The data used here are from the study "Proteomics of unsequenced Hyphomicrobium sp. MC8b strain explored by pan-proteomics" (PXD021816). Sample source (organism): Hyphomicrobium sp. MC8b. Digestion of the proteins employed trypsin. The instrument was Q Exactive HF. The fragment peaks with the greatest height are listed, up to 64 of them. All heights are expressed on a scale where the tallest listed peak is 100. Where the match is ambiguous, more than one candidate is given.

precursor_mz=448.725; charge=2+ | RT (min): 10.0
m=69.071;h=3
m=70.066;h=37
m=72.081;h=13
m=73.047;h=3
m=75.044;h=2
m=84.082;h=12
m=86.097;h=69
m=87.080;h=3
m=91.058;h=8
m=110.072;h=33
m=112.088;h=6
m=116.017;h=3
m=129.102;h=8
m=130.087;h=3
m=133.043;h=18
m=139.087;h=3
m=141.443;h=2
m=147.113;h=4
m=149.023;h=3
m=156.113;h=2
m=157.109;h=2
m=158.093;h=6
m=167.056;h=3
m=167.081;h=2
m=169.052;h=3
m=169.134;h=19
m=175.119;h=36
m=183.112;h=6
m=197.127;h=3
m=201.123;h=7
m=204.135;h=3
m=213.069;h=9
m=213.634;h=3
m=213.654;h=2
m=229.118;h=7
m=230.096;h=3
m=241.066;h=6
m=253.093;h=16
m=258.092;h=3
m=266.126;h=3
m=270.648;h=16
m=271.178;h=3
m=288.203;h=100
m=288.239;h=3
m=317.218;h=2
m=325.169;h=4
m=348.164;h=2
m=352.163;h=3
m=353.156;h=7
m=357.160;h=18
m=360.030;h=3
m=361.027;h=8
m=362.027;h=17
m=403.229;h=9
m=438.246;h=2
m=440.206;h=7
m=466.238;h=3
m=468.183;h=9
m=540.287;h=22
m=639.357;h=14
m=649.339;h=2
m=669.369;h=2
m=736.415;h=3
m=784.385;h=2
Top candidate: C(+57.02)PVHDIR
Estimated probability: 99%
PTMs: carbamidomethylation on C1 | Cleavages seen: 6 of 6 | Precursor neutral mass: 895.435 Da
Interpreted peaks: 288.203 [y2], 86.097 [imm. L/I], 70.066 [imm. P], 175.119 [y1], 110.072 [imm. H], 540.287 [y4], 169.134 [int(PV-CO)], 357.160 [b3], 133.043 [a1], 253.093 [int(HD)], 270.648 [y4^2+], 639.357 [y5], 72.081 [imm. V], 403.229 [y3], 201.123 [int(DI-CO)], 229.118 [int(DI)], 112.088 [imm. R-NH3], 158.093 [y1-NH3], 258.092 [b2], 736.415 [y6], 352.163 [int(VHD)], 271.178 [y2-NH3], 230.096 [a2], 197.127 [int(PV)], 157.109 [y1-H2O]